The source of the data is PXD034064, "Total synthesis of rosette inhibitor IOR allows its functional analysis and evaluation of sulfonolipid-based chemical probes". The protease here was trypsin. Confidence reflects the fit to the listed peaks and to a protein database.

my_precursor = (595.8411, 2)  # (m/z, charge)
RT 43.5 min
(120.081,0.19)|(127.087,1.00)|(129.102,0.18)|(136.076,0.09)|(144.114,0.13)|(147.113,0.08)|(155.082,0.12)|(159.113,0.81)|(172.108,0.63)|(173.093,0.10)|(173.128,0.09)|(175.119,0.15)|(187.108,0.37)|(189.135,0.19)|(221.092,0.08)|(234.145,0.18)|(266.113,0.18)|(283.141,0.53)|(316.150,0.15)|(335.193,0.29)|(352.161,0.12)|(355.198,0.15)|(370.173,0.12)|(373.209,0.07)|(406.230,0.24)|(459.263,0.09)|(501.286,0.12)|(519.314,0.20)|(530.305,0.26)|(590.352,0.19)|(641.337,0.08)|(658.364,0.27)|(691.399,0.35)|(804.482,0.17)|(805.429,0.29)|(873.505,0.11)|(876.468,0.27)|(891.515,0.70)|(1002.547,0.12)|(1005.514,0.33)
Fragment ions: 891.515 is y9; 283.141 is b2-NH3; 691.399 is y7; 335.193 is y3; 406.230 is y4; 519.314 is y5; 590.352 is y6; 234.145 is y2; 129.102 is y1-H2O; 804.482 is y8; 144.114 is a1; 501.286 is y10-H2O(2+); 1002.547 is y10-NH3; 370.173 is b3-NH3; 873.505 is y9-H2O; 147.113 is y1; 373.209 is internal SLTA
Best candidate: K[Carbamyl]QSLTALATSK, medium; else [Carbamyl]-KQSLTALATSK, very low
Same sequence; the site is what is uncertain.
Source protein: Zn-dependent peptidase (GCM10007049_28900, A0A918UUJ1)
Taxon: Echinicola pacifica
Observed mass: 1189.668 Da